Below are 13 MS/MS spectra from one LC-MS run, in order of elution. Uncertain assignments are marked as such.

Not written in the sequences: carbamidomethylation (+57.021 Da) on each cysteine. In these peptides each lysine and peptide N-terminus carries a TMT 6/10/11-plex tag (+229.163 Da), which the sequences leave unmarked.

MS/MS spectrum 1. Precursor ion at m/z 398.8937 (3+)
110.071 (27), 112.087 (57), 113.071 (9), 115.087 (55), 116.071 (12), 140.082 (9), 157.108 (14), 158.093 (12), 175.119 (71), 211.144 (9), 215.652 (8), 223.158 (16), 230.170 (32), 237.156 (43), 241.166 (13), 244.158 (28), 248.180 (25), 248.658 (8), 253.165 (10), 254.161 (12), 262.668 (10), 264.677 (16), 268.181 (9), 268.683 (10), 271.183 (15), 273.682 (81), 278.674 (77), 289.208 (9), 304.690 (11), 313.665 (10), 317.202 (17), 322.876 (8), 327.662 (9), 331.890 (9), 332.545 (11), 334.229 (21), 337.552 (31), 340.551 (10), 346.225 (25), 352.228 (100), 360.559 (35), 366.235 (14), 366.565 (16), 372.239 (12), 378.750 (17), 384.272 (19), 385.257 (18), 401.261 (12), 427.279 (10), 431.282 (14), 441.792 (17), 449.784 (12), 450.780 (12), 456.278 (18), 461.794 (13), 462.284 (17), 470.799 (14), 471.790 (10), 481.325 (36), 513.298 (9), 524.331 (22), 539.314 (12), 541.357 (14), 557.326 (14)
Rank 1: SRT(ph)PLRR, 45%
Peak annotations:
112.087	R-NH3 immonium
157.108	y1-H2O
158.093	y1-NH3
175.119	y1
230.170	whole tag
237.156	b2^2+
262.668	y4-NH3^2+
271.183	y4^2+
278.674	b3-H3PO4^2+
289.208	a1
317.202	b1
327.662	b3^2+
366.235	prec-H3PO4^3+
427.279	y3-NH3
456.278	b2-NH3
461.794	b6-H3PO4^2+
524.331	y4-NH3
541.357	y4

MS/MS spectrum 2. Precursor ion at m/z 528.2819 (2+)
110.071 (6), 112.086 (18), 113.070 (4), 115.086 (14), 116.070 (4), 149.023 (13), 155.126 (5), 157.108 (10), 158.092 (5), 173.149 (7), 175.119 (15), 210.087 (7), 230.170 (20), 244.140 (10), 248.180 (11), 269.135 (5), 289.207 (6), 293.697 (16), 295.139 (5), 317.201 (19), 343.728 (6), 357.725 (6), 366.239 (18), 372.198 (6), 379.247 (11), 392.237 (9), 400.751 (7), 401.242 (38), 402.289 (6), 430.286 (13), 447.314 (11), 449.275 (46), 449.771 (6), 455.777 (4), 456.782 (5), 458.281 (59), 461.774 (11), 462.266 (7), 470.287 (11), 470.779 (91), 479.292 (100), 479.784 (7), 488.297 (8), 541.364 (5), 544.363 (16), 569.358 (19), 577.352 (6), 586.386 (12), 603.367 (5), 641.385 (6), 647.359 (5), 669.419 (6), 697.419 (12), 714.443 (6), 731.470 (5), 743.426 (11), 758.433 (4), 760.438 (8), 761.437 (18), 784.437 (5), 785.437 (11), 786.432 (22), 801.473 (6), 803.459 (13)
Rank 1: unknown

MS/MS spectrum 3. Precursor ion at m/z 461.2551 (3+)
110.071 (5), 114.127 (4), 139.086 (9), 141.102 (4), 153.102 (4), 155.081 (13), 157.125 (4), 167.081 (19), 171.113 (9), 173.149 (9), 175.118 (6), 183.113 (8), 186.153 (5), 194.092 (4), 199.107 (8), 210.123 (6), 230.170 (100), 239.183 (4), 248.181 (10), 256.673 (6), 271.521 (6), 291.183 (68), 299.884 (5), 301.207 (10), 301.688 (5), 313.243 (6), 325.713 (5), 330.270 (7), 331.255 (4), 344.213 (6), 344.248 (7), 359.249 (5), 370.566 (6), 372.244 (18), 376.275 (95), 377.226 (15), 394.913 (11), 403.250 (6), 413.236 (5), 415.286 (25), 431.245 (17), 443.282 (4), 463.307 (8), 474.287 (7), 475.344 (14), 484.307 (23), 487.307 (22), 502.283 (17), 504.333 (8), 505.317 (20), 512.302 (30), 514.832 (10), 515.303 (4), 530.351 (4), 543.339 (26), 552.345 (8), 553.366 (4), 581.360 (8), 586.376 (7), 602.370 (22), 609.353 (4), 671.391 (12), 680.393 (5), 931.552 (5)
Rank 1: none found

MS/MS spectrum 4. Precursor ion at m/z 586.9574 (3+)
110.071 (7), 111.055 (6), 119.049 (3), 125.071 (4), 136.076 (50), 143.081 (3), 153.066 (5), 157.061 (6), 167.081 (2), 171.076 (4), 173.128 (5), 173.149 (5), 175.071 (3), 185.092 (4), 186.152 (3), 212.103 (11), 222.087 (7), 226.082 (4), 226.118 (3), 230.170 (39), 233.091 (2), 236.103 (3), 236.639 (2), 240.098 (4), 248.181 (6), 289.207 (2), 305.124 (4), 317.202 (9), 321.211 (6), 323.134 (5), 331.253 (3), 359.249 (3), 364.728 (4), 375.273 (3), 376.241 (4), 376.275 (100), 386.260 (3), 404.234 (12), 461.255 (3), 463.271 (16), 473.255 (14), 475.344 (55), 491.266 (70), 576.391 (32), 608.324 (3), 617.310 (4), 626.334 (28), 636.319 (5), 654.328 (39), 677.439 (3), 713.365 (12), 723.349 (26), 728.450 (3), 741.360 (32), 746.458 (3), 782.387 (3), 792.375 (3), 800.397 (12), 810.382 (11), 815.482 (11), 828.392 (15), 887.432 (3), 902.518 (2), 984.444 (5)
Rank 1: SSSYSSSS(ph)TTVK, 60%; SSSYSSS(ph)STTVK, 40%
The peaks do not settle the modification site.
Peak annotations (top candidate):
136.076	Y immonium
157.061	int SS-H2O
175.071	int SS
230.170	whole tag
289.207	a1
317.202	b1
359.249	y1-NH3
376.241	a2
376.275	y1
404.234	b2
463.271	a3
473.255	b3-H2O
475.344	y2
491.266	b3
576.391	y3
626.334	a4
636.319	b4-H2O
654.328	b4
677.439	y4
713.365	a5
723.349	b5-H2O
741.360	b5
746.458	y5-H3PO4
800.397	a6
810.382	b6-H2O
828.392	b6
984.444	b8-H3PO4

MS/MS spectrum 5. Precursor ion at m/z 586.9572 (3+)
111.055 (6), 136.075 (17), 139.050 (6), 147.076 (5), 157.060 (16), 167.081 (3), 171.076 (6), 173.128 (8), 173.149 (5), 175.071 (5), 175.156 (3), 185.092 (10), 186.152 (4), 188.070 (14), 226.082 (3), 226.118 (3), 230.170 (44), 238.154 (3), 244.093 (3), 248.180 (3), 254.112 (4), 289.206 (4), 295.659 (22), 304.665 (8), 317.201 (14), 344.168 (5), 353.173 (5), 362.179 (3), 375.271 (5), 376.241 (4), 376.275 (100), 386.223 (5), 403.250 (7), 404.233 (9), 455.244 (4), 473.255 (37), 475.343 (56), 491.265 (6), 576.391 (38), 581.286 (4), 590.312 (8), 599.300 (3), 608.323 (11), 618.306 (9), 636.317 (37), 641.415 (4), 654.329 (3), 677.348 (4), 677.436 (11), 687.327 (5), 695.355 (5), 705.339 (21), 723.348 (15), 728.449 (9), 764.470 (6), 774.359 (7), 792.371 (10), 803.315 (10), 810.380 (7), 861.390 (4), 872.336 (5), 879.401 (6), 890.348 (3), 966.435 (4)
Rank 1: SSSYS(ph)SSSTTVK, 75%; SSS(ph)YSSSSTTVK, 15%
The peaks do not settle the modification site.
Peak annotations (top candidate):
136.075	Y immonium
147.076	int SS-CO
157.060	int SS-H2O
175.071	int SS
230.170	whole tag
289.206	a1
317.201	b1
376.241	a2
376.275	y1
386.223	b2-H2O
404.233	b2
473.255	b3-H2O
475.343	y2
491.265	b3
576.391	y3
581.286	prec-NH3^3+
636.317	b4-H2O
654.329	b4
677.436	y4
723.348	b5-H3PO4
764.470	y5
803.315	b5-H2O
810.380	b6-H3PO4
890.348	b6-H2O

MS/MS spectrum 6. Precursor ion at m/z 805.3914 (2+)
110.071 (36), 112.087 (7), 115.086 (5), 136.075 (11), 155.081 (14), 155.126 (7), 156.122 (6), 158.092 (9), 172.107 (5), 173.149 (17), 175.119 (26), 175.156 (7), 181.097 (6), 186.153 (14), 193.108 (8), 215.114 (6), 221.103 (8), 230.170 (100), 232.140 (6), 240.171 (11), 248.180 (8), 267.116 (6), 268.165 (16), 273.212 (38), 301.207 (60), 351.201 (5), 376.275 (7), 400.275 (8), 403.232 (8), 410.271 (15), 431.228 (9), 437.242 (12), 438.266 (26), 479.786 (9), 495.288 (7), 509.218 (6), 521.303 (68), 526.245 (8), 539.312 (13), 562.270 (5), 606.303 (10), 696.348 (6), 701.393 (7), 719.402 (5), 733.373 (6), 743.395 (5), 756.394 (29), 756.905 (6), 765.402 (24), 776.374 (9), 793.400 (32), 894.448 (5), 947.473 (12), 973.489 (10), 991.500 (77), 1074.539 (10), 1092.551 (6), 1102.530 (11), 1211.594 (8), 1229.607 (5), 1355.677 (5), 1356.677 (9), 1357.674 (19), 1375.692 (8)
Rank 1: no peptide assigned

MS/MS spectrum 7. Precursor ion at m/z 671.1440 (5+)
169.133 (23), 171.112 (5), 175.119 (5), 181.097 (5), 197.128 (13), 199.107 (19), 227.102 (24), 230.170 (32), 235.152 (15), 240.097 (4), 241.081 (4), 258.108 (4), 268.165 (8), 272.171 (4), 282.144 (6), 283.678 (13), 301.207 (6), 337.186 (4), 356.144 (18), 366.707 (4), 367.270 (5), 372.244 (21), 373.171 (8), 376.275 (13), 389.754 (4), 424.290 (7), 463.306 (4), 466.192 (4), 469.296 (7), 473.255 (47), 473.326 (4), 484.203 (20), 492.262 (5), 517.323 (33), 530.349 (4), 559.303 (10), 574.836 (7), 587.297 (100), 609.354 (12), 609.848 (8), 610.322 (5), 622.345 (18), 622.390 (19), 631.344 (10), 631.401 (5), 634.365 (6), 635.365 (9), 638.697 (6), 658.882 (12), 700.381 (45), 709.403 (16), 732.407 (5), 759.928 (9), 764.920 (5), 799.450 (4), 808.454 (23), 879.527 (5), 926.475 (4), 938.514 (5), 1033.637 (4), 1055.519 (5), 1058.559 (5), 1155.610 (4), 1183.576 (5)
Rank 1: AGDNIPEEQPVASTPTTVS(ph)DGENKK, 95%
Molecular formula: C131[13C]12H235N33[15N]3O53P
Precursor mass error: -0.5 ppm
Explained intensity: 68%
Cleavages seen: 12 of 24
Peak annotations:
169.133	int PV-CO
171.112	int VA
181.097	int TP-H2O
197.128	int PV
199.107	int TP
227.102	int PE
230.170	whole tag
240.097	int EQ-H2O
258.108	int EQ
268.165	int PVA
301.207	b1
356.144	int PEE
367.270	y2^2+
376.275	y1
424.290	y3^2+
473.255	b3
484.203	int PEEQ
517.323	y5^2+
559.303	a4
574.836	y6^2+
587.297	b4
658.882	y8-H3PO4^2+
700.381	b5
709.403	y9-H3PO4^2+
759.928	y10-H3PO4^2+
808.454	y11-H3PO4^2+
926.475	b7
1033.637	y5
1055.519	b8
1183.576	b9

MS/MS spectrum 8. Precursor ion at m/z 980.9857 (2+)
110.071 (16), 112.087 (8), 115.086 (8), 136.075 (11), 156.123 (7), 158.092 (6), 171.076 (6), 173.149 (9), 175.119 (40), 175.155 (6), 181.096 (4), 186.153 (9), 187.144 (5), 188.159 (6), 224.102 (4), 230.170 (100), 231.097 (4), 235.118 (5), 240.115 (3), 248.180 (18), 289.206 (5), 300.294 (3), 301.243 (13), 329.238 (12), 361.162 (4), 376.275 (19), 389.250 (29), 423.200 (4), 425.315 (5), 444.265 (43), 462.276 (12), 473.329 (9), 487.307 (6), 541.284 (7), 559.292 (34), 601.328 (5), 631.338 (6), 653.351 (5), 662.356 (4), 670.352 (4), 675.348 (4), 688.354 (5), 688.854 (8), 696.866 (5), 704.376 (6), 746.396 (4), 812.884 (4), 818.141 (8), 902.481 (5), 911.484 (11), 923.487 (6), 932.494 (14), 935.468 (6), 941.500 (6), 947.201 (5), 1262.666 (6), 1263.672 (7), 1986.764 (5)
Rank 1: VDEPLS(ph)CSYVLTIR, 35%; VDEPLSCS(ph)YVLTIR, 20%; VDEPLSCSY(ph)VLTIR, 5%
The peaks do not settle the modification site.
Peak annotations (top candidate):
112.087	R-NH3 immonium
136.075	Y immonium
158.092	y1-NH3
175.119	y1
230.170	whole tag
301.243	a1
329.238	b1
389.250	y3
444.265	b2

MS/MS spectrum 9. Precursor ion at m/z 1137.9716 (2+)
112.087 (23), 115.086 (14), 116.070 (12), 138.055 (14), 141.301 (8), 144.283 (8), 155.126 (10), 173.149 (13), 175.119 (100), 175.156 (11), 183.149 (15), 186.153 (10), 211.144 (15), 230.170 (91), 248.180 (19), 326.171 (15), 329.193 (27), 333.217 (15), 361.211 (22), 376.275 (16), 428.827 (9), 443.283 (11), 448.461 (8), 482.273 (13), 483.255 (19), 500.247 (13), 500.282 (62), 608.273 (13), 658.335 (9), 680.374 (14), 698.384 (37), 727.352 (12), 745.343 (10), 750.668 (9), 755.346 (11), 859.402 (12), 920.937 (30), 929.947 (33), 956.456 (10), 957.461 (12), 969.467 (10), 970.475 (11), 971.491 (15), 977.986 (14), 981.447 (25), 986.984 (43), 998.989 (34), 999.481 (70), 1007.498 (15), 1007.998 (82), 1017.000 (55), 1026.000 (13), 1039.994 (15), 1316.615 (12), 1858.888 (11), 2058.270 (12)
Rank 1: unassigned

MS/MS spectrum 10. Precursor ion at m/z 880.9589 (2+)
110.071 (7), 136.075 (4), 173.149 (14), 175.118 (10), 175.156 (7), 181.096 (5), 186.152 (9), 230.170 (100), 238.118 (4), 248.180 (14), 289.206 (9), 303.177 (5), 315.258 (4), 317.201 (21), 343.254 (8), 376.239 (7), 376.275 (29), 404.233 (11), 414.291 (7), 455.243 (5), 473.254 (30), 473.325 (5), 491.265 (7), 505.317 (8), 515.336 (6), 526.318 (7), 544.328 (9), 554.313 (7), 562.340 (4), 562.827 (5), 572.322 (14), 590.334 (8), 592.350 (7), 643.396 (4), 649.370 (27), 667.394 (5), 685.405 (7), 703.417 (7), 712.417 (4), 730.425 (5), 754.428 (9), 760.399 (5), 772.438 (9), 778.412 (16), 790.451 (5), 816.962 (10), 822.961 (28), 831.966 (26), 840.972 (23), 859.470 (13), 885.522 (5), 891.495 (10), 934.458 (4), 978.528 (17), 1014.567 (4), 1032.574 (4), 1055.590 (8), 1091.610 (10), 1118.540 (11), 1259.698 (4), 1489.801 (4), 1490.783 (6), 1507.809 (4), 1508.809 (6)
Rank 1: SSS(ph)VLSLEGSEK, 55%; SSSVLS(ph)LEGSEK, 45%
The peaks do not settle the modification site.
Peak annotations (top candidate):
230.170	whole tag
289.206	a1
317.201	b1
376.239	a2
376.275	y1
404.233	b2
473.254	b3-H3PO4
505.317	y2
572.322	b4-H3PO4
592.350	y3
649.370	y4
685.405	b5-H3PO4
760.399	y5-H2O
772.438	b6-H3PO4
778.412	y5
831.966	prec-H3PO4^2+
885.522	b7-H3PO4
891.495	y6
978.528	y7
1014.567	b8-H3PO4
1091.610	y8
1259.698	y10-H3PO4

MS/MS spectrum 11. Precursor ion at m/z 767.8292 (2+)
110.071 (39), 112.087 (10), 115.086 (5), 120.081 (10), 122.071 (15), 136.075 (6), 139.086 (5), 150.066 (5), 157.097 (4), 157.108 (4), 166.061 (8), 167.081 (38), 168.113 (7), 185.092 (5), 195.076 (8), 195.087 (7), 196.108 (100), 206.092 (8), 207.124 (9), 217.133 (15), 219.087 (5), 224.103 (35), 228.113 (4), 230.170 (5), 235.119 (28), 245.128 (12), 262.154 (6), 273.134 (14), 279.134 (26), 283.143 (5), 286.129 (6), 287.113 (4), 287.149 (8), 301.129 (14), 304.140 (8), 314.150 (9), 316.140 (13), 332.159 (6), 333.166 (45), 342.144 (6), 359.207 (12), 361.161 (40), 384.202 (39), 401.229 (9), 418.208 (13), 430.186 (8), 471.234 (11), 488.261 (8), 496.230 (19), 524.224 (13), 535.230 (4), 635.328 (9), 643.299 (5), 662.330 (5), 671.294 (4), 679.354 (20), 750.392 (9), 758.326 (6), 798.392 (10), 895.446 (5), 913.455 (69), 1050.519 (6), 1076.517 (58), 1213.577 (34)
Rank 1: unidentified

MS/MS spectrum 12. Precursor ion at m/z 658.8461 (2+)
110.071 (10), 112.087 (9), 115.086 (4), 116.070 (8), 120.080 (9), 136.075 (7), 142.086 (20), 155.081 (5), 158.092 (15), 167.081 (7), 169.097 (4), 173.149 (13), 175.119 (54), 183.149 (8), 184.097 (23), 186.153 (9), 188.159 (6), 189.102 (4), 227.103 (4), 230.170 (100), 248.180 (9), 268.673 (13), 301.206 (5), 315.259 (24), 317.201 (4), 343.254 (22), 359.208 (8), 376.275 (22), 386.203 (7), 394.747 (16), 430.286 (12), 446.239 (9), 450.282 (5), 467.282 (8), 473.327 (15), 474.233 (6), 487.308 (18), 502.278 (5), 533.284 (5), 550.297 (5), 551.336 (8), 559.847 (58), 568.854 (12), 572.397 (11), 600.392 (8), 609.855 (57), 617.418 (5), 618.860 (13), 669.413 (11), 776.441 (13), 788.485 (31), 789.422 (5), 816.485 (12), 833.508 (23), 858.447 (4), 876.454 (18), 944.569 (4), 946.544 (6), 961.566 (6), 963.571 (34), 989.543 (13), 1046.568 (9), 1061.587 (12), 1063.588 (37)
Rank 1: not identified

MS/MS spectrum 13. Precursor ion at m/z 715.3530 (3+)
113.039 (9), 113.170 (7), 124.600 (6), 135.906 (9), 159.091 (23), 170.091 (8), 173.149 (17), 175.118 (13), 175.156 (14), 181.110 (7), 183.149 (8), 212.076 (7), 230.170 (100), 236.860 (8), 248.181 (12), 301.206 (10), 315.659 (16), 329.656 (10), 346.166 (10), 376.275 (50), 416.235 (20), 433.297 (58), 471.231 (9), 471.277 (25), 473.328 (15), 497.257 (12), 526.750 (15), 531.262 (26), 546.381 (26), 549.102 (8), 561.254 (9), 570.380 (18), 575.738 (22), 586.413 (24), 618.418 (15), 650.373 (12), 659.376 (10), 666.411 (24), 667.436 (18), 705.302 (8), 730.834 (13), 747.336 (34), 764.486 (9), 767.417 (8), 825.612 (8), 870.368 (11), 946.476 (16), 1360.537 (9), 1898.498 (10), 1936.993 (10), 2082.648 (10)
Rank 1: ADDTDSQSWRS(ph)PLK, 75%; ADDTDS(ph)QSWRSPLK, 5%; ADDTDSQS(ph)WRSPLK, 5%
The peaks do not settle the modification site.
Peak annotations (top candidate):
159.091	W immonium
230.170	whole tag
301.206	b1
376.275	y1
416.235	b2
531.262	b3
586.413	y3
650.373	y9-H3PO4^2+
730.834	b11-H3PO4^2+
747.336	b5

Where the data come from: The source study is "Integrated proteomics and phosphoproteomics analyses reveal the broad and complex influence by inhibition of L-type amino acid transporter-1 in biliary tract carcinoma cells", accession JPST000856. The sample was sourced from Homo sapiens. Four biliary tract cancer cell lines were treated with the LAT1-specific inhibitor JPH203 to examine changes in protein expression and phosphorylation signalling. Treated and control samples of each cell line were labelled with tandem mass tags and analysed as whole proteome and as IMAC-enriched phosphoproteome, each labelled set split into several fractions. The sample: strain: HuCCT1; material: biliary tract cancer cells; extract: IMAC phosphopeptide enrichment. Proteolysis was carried out with trypsin. These spectra were measured on Q Exactive.